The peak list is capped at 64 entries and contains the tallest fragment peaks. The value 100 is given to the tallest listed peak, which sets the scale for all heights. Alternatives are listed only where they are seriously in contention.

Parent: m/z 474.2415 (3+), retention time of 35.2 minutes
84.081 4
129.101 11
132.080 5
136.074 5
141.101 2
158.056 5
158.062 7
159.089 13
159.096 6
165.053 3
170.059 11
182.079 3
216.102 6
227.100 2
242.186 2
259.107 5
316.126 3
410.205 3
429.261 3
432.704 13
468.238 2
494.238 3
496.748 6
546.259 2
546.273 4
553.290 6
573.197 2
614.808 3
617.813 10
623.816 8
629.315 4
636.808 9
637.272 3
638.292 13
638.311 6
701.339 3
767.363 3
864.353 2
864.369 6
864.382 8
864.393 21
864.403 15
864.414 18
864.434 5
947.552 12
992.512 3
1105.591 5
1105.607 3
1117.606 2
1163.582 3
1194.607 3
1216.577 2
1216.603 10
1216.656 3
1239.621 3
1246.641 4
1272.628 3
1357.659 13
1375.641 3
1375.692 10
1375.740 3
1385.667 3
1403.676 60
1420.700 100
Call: WELKPEYRHY
Chance of being right: 99%
Lower-ranked matches: none close
Modified residues: none
Elemental formula: C68H93N17O17
Precursor error: +6.4 ppm
Matched intensity: 40%
Bond coverage: 6 of 9
Protein match: General transcription factor IIF subunit 2 (GTF2F2, P13984)
Position in protein: 233-242
Neutral mass: 1419.703 Da
Residues whose order the peaks leave open: P5-E6, Y7-H9
Peak assignments: precursor at 1420.700; y6 at 864.403; immonium W at 159.089; y6^2 at 432.704; y9-18 at 1216.603; y9^2 at 617.813; y4 at 638.311; y8^2 at 553.290; y7^2 at 496.748; y8 at 1105.591; immonium Y at 136.074; immonium K-17 at 84.081; b2 at 316.126; y7 at 992.512; b9 at 1239.621; y1 at 182.079; precursor-18^3 at 468.238

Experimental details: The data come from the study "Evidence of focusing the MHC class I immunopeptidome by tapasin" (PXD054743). Derived from Homo sapiens. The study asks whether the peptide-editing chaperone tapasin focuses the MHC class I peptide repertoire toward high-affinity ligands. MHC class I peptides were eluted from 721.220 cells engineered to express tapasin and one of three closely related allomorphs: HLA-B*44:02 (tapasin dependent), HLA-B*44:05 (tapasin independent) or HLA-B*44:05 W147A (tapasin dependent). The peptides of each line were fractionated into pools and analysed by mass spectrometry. Sample details: strain: LCL 721.220; material: B-lymphoblast cell line; genotype: HLA-B*44:02 with tapasin; extract: MHC class I immunoaffinity purified peptides, acid eluted; fraction: 6. A protease was not used on the sample before the peptides were measured. Acquired on TripleTOF 5600.